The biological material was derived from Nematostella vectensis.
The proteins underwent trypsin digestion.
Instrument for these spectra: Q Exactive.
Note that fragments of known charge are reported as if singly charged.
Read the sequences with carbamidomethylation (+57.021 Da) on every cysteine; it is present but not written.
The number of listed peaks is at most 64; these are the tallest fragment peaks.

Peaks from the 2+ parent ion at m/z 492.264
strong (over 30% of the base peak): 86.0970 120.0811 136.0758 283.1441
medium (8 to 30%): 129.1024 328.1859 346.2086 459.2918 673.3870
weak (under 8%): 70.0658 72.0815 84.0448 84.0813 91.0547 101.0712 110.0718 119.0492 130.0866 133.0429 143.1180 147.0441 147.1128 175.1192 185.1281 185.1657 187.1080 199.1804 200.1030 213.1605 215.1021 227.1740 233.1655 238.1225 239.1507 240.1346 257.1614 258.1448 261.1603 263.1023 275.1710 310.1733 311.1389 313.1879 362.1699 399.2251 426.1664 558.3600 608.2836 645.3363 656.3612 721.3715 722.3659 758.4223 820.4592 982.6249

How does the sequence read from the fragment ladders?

Given a precursor m/z of 492.264 and a charge of 2+, the neutral mass equals 982.513 Da.

The y-ion series, read from the C-terminus, with a start of 19.018 (water plus a proton):
y1 147.1128: +128.0950 = K
y2 275.1710: +128.0582 = Q
y3 346.2086: +71.0376 = A
y4 459.2918: +113.0832 = L/I
y5 558.3600: +99.0682 = V
y6 673.3870: +115.0270 = D
y7 820.4592: +147.0722 = F
MH+ exceeds the last y ion by 163.06, corresponding to Y

b ladder, starting at 1.007 for a proton, read from the N-terminus:
b2 311.1389: +310.1316 = a mass that would fit F + Y
b3 426.1664: +115.0275 = D

The matching sequence is YFDVIAQK, which has a calculated mass of 982.512 Da. The ladders do not distinguish L from I.

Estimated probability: 99%
Peak annotations:
m/z 136.0758: Imm-Y
m/z 283.1441: a2
m/z 120.0811: Imm-F
m/z 86.0970: Imm-L/I
m/z 673.3870: y6
m/z 346.2086: y3
m/z 328.1859: int(DVI)
m/z 129.1024: y1-18
m/z 459.2918: y4
m/z 558.3600: y5
m/z 147.1128: y1
m/z 426.1664: b3
m/z 820.4592: y7
m/z 258.1448: y2-17
m/z 72.0815: Imm-V
m/z 275.1710: y2
m/z 399.2251: int(DVIA)
m/z 257.1614: y2-18
m/z 215.1021: int(DV)
m/z 311.1389: b2
m/z 84.0813: Imm-K-17
m/z 130.0866: y1-17
m/z 362.1699: int(FDV)
m/z 200.1030: int(AQ)
m/z 101.0712: Imm-Q
m/z 84.0448: Imm-Q-17
m/z 313.1879: int(IAQ)
m/z 185.1657: int(VI-28)
m/z 263.1023: int(FD)
m/z 185.1281: int(IA)
m/z 656.3612: y6-17
m/z 213.1605: int(VI)
m/z 187.1080: int(DV-28)